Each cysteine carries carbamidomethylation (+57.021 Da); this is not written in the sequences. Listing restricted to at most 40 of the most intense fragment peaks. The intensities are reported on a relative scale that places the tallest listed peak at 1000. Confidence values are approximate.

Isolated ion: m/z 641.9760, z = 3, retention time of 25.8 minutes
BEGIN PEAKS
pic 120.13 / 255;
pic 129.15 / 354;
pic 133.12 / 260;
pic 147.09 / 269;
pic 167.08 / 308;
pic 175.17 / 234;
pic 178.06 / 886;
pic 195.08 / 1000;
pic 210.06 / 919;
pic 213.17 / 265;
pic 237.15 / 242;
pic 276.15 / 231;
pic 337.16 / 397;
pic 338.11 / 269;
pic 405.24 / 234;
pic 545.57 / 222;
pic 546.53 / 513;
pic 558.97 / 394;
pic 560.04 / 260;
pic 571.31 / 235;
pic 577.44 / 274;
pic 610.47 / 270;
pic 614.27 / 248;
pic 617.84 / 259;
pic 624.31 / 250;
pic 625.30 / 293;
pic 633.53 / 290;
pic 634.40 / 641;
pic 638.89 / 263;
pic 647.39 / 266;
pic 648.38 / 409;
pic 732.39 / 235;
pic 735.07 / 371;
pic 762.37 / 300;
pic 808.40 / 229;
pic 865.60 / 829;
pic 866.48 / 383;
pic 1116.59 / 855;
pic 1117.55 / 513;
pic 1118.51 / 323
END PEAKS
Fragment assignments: 175.17 is y1, 647.39 is y5, 762.37 is y6, 1116.59 is y10, 558.97 is y10(2+), 638.89 is y11(2+), 865.60 is y16(2+), 195.08 is b2, 648.38 is b7, 808.40 is b8, 167.08 is a2, 577.44 is y16(3+) or b6, 1117.55 is y10+i
First choice: GHPDVAACPGSLDCALKR (90%)
Mods: only the fixed ones
Formula: C79H130N26O26S2
Theoretical neutral mass: 1922.9091 Da
Error: -1.5 ppm
Matched intensity: 39%
Bond coverage: 6 of 17
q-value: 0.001
Source protein: Neural proliferation differentiation and control protein 1 (NPDC1, Q9NQX5)
Protein positions: 35-52
Protein's organism: Homo sapiens
Cleavage: one end was not made by the enzyme
Order not fixed by the main ion series: G1-H2, P3-A7, P9-L12, C14-K17

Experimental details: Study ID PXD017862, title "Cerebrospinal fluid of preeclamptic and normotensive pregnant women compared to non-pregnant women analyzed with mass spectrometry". Organism of origin: Homo sapiens. The study asks whether pregnancy-related proteins in cerebrospinal fluid are associated with preeclampsia. CSF collected at spinal anesthesia from preeclamptic women, normotensive pregnant women and non-pregnant women was compared by label-free proteomics. CSF (1 mL) taken before anesthetic administration, centrifuged within one hour, stored at -80 °C; label-free LC-MS/MS on an Orbitrap Fusion Lumos. Experimental condition: material: cerebrospinal fluid. Proteins were proteolysed with trypsin. The measurements used Orbitrap Fusion Lumos as the mass spectrometer and HCD for fragmentation. Fragment tolerance: 0.5 m/z.